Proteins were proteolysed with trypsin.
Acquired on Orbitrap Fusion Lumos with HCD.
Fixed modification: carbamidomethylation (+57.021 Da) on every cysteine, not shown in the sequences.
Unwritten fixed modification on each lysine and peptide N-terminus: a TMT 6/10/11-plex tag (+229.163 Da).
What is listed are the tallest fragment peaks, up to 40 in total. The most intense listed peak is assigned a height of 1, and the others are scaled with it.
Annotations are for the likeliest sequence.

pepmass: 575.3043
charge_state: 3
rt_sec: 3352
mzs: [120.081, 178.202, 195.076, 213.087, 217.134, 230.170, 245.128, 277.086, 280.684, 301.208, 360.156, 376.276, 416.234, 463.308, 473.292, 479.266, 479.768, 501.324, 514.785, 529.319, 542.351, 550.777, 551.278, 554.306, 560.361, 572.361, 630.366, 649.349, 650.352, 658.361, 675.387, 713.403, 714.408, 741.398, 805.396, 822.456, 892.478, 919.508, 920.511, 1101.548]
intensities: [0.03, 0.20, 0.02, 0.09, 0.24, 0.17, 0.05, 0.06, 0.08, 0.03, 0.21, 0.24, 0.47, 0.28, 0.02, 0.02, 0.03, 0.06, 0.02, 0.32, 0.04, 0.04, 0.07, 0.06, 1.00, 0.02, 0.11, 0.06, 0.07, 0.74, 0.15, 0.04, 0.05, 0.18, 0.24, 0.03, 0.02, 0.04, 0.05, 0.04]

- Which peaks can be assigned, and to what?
  376.276 (y1 +K), 463.308 (y2 +S), 560.361 (y3 +P), 280.684 (y3^2), 675.387 (y4 +D), 822.456 (y5 +F), 919.508 (y6 +P), 301.208 (b1 +A), 416.234 (b2 +D), 529.319 (b3 +I), 658.361 (b4 +E), 805.396 (b5 +M[+15.9949]), 542.351 (y3-18), 741.398 (b5-64), 501.324 (a3), 630.366 (a4), 213.087 (internal DP), 217.134 (internal PF-28), 245.128 (internal PF), 277.086 (internal EM[+15.9949]), 360.156 (internal PFD), 120.081 (imm. F), 230.170 (tag ion)

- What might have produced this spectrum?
  ADIEM[+15.9949]PFDPSK
Conf.: 0.99
Competing matches: none in contention

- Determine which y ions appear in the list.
  y1, y2, y3, y4, y5 and y6.